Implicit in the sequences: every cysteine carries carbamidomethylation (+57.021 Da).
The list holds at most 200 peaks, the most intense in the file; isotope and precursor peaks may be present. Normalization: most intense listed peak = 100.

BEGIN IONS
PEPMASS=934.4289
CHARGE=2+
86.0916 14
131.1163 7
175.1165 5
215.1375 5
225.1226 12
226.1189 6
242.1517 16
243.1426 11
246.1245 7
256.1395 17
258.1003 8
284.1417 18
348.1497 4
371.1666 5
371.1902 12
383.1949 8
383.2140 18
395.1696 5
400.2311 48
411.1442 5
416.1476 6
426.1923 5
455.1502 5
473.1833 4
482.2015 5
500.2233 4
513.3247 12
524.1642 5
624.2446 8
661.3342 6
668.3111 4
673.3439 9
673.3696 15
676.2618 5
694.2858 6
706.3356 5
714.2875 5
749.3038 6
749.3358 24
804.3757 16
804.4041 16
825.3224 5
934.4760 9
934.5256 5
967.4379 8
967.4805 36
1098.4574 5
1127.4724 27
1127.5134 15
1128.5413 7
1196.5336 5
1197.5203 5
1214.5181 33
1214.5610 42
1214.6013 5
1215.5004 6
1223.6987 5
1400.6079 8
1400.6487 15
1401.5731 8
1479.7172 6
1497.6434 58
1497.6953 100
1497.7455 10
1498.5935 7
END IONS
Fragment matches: 1497.64 is y11+, 400.23 is y3+, 1214.52 is y9+, 1127.47 is y8+, 749.34 is y11++, 242.15 is b2+, 804.38 is y6+, 371.19 is b3+, 225.12 is b2-NH3+, 673.34 is y5+, 967.44 is y7+, 1400.61 is y10+, 175.12 is y1+
Hits:
1) LQEPWSCYMCLPQR (near certain)
Modifications: only the fixed ones
Monoisotopic mass: 1866.8215 Da
Bond coverage: 10 of 13
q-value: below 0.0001
Source protein: DNA (cytosine-5)-methyltransferase 3B (DNMT3B, Q9UBC3)
Location: 518-531
Protein's organism: Homo sapiens
Order not fixed by the main ion series: L1-Q2, C10-L11, P12-Q13

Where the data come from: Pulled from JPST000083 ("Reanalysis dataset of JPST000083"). The analysed material came from Homo sapiens. Sample details: strain: 414C2 induced pluripotent stem cell line; material: cells. Proteins were subjected to digestion with trypsin. Instrument for these spectra: TripleTOF 5600.